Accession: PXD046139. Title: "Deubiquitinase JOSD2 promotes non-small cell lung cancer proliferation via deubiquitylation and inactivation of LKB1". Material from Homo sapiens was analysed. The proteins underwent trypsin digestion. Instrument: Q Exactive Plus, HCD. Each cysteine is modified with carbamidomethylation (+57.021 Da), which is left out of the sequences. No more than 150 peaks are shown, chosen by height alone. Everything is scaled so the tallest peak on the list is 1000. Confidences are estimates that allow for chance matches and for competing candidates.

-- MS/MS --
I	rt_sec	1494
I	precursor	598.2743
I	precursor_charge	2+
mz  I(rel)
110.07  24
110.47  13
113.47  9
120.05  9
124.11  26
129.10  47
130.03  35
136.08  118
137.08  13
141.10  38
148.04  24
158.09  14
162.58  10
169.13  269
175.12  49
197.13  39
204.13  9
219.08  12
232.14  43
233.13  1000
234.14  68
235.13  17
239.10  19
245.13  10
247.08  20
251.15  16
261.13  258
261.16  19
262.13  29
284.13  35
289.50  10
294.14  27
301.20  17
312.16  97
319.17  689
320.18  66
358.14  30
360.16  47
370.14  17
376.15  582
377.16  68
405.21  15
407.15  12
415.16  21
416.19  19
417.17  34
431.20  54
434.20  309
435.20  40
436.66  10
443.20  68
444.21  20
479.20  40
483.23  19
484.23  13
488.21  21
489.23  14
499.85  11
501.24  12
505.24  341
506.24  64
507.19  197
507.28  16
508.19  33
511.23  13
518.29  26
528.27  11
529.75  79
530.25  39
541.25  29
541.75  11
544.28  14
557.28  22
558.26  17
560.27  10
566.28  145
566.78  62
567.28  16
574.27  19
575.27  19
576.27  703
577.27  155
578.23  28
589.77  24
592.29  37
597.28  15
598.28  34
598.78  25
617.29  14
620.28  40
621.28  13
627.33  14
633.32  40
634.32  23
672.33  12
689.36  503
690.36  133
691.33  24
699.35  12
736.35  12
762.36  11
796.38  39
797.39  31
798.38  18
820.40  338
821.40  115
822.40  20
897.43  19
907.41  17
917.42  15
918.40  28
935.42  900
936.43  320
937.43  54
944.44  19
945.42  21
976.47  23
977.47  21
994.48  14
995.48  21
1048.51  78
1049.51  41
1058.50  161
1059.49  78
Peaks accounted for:
233.13 a2
935.42 y9
576.27 y6
319.17 y3
376.15 b3
689.36 y7
505.24 y5
820.40 y8
936.43 y9+i
434.20 y4
261.13 b2
507.19 b4
577.27 y6+i
566.28 precursor-CH4SO^2
690.36 y7+i
821.40 y8+i
312.16 b3-CH4SO
1048.51 y10
234.14 a2+i
377.16 b3+i
443.20 b4-CH4SO
320.18 y3+i
506.24 y5+i
566.78 precursor-CH4SO^2+i
431.20 internal DMLA
937.43 y9+2i
175.12 y1
360.16 internal IDM
232.14 y2
1049.51 y10+i
435.20 y4+i
479.20 a4
620.28 b5
197.13 b2-CH4SO
592.29 a5
417.17 y4-NH3
508.19 b4+i
358.14 b3-H2O
262.13 b2+i
918.40 y9-NH3
589.77 precursor-NH3^2
488.21 y5-NH3
822.40 y8+2i
247.08 internal DM
416.19 y4-H2O
558.26 y6-H2O
567.28 precursor-CH4SO^2+2i
917.42 y9-H2O
158.09 y1-NH3
621.28 b5+i
672.33 y7-NH3
219.08 internal DM-CO
245.13 internal ML
120.05 a1
Sequence: M(ox)IDMLAAN(deam)SGR (confidence 0.99)
PTMs: oxidation on M1 and deamidation on N8; Molecular formula: C47H82N14O18S2; Cleavages seen: 10 of 10; Observed mass: 1194.534 Da